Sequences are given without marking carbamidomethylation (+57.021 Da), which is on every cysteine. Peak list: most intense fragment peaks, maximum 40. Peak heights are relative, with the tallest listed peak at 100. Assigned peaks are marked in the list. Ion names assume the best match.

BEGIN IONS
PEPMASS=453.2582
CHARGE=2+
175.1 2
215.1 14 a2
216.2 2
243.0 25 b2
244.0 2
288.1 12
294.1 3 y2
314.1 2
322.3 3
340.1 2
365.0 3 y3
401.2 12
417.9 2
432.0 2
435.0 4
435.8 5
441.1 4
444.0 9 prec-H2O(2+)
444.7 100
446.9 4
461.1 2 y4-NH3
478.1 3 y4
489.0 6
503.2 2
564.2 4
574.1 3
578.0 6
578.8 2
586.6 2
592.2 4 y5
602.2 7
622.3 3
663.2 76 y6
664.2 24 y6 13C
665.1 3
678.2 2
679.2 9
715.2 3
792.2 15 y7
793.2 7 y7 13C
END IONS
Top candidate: IEANLAFK
Reliability: near certain
Formula: C42H68N10O12
Calculated monoisotopic mass: 904.5018 Da
Error: +0.0 ppm
Order not fixed by the main ion series: F7-K8

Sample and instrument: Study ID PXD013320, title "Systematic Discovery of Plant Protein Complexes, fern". This sample is of Ceratopteris richardii origin. The sample: run type: fraction series; material: frond extract; extract: native extract, size exclusion chromatography. Protease: trypsin. Tandem mass spectra were obtained on Orbitrap Fusion. Fragments were measured at unit resolution, so match them within 0.5 m/z.